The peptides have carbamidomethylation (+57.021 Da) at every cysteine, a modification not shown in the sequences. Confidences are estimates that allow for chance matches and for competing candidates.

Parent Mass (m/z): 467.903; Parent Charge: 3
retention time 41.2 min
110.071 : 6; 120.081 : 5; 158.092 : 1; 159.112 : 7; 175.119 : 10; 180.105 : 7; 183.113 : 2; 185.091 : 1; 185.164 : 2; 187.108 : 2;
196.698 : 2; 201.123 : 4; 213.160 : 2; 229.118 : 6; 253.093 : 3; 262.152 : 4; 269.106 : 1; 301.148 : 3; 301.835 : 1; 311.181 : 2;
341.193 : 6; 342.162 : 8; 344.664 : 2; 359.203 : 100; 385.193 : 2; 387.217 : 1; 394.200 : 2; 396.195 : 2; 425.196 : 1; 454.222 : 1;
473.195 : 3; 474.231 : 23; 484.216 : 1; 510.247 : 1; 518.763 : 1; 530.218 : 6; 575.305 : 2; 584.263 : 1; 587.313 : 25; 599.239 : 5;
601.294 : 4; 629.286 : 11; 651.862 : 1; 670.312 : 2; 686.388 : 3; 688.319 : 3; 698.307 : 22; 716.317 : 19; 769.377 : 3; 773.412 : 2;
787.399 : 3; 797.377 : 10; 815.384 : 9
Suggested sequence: FGHMGVSVLDPSR, probability 99%
Chemical formula: C61H96N18O18S | Calculated mass: 1400.6871 Da | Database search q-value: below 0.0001 | Neutral mass: 1400.687 Da | Residues the ladder does not order: F1-M4
Peaks accounted for: y1 = 175.12, y2 = 262.15, y3 = 359.20, y3²⁺ = 180.11, y4 = 474.23, y5 = 587.31, y6 = 686.39, y7 = 773.41, b4 = 473.20, b5 = 530.22, b6 = 629.29, b7 = 716.32, b8 = 815.38, y1-NH3 = 158.09, y3-H2O = 341.19, b7-H2O = 698.31, b8-H2O = 797.38, a6 = 601.29, a7 = 688.32, VS-CO internal = 159.11, PS internal = 185.09, VL-CO internal = 185.16, VS internal = 187.11, LD-CO internal = 201.12, VL internal = 213.16, LD internal = 229.12, HM internal = 269.11, HMGV internal = 425.20, imm. H = 110.07, imm. F = 120.08

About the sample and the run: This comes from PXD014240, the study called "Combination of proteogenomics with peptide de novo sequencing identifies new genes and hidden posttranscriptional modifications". The sample was sourced from Sordaria macrospora. Digestion: trypsin.